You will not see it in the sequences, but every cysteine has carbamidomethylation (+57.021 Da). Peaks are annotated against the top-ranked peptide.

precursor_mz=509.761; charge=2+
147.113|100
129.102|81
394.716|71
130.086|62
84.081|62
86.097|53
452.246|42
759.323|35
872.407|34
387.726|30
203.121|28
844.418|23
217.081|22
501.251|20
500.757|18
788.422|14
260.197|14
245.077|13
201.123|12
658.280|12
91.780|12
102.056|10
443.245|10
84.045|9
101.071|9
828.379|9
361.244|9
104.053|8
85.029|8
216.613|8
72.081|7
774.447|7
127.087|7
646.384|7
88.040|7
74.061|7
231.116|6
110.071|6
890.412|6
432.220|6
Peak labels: 147.11 y1, 260.20 y2, 361.24 y3, 646.38 y5, 774.45 y6, 387.73 y6^2+, 452.25 y7^2+, 245.08 b2, 658.28 b5, 759.32 b6, 872.41 b7, 129.10 y1-H2O, 130.09 y1-NH3, 443.25 y7-H2O^2+, 88.04 a1, 217.08 a2, 844.42 a7, 500.76 p-H2O^2+, 501.25 p-NH3^2+, 74.06 T immonium, 84.05 E-H2O immonium, 84.08 K-NH3 immonium, 86.10 L/I immonium, 101.07 Q immonium, 102.06 E immonium
Interpretation: DEQRETLK (very strong)
Modified residues: none; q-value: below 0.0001; Protein match: Alanine--tRNA ligase, cytoplasmic (Aars1, Q8BGQ7); Location: 813-820; Organism: Mus musculus; Measured neutral mass: 1017.507 Da; Residues the ladder does not order: R4-E5

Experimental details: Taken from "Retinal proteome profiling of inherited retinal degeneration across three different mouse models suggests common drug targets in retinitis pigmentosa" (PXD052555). Source organism: Mus musculus. Digestion protease: trypsin. Acquisition: HCD on Q Exactive.